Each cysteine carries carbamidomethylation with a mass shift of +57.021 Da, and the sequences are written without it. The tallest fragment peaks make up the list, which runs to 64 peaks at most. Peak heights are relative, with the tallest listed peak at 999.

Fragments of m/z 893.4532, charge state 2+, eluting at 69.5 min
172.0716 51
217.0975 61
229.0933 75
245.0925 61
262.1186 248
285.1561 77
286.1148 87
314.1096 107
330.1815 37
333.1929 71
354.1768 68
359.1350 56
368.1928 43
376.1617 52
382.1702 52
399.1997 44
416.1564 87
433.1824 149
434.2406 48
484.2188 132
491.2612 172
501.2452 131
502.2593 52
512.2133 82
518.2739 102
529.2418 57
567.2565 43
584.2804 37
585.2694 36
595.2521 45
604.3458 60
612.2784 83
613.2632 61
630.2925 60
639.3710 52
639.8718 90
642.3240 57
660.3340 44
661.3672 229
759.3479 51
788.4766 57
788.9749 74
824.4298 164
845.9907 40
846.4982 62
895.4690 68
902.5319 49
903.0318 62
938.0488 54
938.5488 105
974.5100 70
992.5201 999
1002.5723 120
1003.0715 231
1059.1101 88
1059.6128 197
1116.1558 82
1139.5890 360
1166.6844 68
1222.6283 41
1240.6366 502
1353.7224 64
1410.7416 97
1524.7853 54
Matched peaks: 992.5201 is y9, 1240.6366 is y11, 1139.5890 is y10, 262.1186 is b2, 661.3672 is y6, 491.2612 is y4, 824.4298 is y7, 433.1824 is b4, 1410.7416 is y13, 286.1148 is int NNG, 416.1564 is b4-NH3, 285.1561 is int NGL, 229.0933 is int NN, 333.1929 is y2, 974.5100 is y9-H2O, 895.4690 is y8, 1353.7224 is y12, 245.0925 is b2-NH3, 604.3458 is y5, 630.2925 is b6-NH3, 529.2418 is b5-NH3, 359.1350 is b3-NH3, 1524.7853 is y14, 376.1617 is b3, 172.0716 is int NG, 434.2406 is y3, 399.1997 is int NNGL, 1222.6283 is y11-H2O
Peptide candidates:
* FNNGLTFPAYGLGTWK, very strong
Calculated monoisotopic mass: 1784.8886 Da; Mass error: +1.8 ppm; Share of listed intensity explained: 60%; Bonds covered: 13 of 15; From protein: NADP-dependent oxidoreductase domain-containing protein (PSYICH_LOCUS6027, A0A9P0CJZ4); Location: 9-24

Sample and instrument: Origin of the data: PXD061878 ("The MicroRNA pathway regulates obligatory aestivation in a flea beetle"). In terms of species, the sample is from Psylliodes chrysocephalus. The sample: material: whole body, adult females (pool of 4). Protein cleavage by trypsin. Precursors were fragmented using HCD; instrument: Q Exactive.